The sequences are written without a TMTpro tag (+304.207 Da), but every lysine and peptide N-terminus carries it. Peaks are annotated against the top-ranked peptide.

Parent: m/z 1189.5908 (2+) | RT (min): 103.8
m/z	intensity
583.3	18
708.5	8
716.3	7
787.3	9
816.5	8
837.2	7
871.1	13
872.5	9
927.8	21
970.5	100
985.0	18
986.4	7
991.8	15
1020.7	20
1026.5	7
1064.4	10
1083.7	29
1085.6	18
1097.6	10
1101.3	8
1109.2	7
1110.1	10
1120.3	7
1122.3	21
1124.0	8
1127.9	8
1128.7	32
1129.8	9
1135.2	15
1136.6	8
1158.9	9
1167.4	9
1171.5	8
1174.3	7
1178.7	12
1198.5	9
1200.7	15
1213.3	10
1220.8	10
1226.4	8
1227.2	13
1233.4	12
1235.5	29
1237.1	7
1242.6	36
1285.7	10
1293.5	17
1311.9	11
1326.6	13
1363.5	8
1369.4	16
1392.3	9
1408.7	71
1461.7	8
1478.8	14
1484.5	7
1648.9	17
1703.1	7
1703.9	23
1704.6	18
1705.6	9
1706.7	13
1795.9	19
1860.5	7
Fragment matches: b2 = 583.3; b4 = 787.3; a5 = 872.5; y8 = 970.5; y9 = 1085.6; b7 = 1178.7; y10 = 1200.7; b8 = 1293.5; b9 = 1408.7; y12-NH3 = 1461.7; y12 = 1478.8; y14 = 1648.9; y15 = 1795.9
Proposed peptides:
1. YDFGIYDDDPEIITLER, probability 99%
Modified residues: only the fixed ones | Formula: C102[13C]7H161N21[15N]2O36 | Calculated monoisotopic mass: 2377.1650 Da | Precursor error: +0.9 ppm | Share of listed intensity explained: 34% | Bond coverage: 7 of 16 | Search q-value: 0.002 | Organism: Mus musculus | Order not fixed by the main ion series: Y1-D2, Y6-D7, P10-R17

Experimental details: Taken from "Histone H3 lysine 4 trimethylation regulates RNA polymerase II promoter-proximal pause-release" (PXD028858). The analysed material came from Mus musculus. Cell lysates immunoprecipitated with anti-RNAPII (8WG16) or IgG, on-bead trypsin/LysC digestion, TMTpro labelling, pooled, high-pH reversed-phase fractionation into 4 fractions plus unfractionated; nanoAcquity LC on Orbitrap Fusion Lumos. Sample details: strain: E14 embryonic stem cells, DPY30-mAID; material: cells; extract: immunoprecipitate; mixed conditions: vehicle (DMSO) 0 h and auxin 8 h; anti-RNA polymerase II and IgG control pull-downs. The proteins were cleaved with trypsin. The spectra come from Orbitrap Fusion Lumos, and fragmentation was by CID. MS2 resolution: low (0.5 m/z tolerance).